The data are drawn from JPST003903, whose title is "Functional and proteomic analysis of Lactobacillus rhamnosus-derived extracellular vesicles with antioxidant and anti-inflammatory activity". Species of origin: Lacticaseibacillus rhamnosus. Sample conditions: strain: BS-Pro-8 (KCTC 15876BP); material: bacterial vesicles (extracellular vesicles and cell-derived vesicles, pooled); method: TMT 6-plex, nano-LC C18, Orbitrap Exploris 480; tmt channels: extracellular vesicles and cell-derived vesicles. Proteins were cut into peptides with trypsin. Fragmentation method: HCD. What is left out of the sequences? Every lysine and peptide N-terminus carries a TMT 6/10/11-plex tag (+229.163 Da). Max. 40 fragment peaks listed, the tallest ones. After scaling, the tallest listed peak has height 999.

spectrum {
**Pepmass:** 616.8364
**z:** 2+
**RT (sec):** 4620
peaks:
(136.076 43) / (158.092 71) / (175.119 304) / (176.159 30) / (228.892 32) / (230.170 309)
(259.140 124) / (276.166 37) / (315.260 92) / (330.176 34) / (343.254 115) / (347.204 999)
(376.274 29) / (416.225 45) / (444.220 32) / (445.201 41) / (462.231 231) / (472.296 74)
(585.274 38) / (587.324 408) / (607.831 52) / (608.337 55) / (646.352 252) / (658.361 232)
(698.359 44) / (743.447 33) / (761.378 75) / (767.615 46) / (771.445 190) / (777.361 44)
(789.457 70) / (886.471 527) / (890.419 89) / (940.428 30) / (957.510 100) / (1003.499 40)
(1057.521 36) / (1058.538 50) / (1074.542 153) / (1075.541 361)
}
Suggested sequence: IEDALN[Deamidated]ATR
How sure: 0.99
Explained intensity: 80% | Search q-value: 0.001 | Protein: Chaperonin GroEL (groL, A0AAP8J127) | Protein positions: 394-402 | Order not shown by the fragments: none
Fragment ions:
175.119	y1
276.166	y2
347.204	y3
462.231	y4
646.352	y6
761.378	y7
890.419	y8
343.254	b1
472.296	b2
587.324	b3
658.361	b4
771.445	b5
886.471	b6
957.510	b7
158.092	y1-NH3
259.140	y2-NH3
330.176	y3-NH3
444.220	y4-H2O
445.201	y4-NH3
315.260	a1
743.447	a5
607.831	precursor-H2O++
230.170	intact tag
608.337	precursor-H2O++ iso1